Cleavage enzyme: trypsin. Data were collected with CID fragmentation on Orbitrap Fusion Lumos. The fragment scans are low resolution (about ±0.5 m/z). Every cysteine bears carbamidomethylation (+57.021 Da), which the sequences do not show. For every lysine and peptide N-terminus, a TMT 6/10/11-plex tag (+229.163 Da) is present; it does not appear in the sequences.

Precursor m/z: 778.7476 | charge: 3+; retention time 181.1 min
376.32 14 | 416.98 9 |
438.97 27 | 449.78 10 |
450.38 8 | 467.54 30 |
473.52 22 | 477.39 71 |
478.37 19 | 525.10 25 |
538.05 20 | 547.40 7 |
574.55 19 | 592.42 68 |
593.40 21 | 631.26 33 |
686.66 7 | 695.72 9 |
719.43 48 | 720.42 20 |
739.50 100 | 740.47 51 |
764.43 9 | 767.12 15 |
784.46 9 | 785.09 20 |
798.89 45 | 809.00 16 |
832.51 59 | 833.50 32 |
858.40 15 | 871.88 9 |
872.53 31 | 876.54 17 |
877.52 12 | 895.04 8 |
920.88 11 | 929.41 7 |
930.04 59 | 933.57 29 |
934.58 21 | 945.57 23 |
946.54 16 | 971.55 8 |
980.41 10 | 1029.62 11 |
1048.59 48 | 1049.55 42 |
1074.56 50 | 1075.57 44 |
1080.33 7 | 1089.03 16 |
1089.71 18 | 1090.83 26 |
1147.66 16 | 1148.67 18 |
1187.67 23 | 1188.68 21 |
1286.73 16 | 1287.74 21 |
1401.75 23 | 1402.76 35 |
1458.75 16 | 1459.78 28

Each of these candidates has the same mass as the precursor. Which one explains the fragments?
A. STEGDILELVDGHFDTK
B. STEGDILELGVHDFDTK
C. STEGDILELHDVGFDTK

The answer is A. b and y ions matched in the spectrum: 27 for A, 20 for B and 20 for C.

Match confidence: near certain, 99%
Peak labels: 376.32 = y1 | 438.97 = y5^2 | 467.54 = y6^2 | 477.39 = y2 | 478.37 = y2 iso1 | 525.10 = y7^2 | 538.05 = b8^2 | 547.40 = b3 | 574.55 = y8^2 | 592.42 = y3 | 593.40 = y3 iso1 | 631.26 = y9^2 | 686.66 = y10-H2O^2 | 695.72 = y10^2 | 719.43 = b5 | 720.42 = b5 iso1 | 739.50 = y4 | 740.47 = y4 iso1 | 798.89 = b13^2 | 832.51 = b6 | 833.50 = b6 iso1 | 871.88 = b14^2 | 876.54 = y5 | 877.52 = y5 iso1 | 929.41 = b15^2 | 933.57 = y6 | 934.58 = y6 iso1 | 945.57 = b7 | 946.54 = b7 iso1 | 980.41 = b16^2 | 1048.59 = y7 | 1074.56 = b8 | 1147.66 = y8 | 1187.67 = b9 | 1188.68 = b9 iso1 | 1286.73 = b10 | 1401.75 = b11 | 1458.75 = b12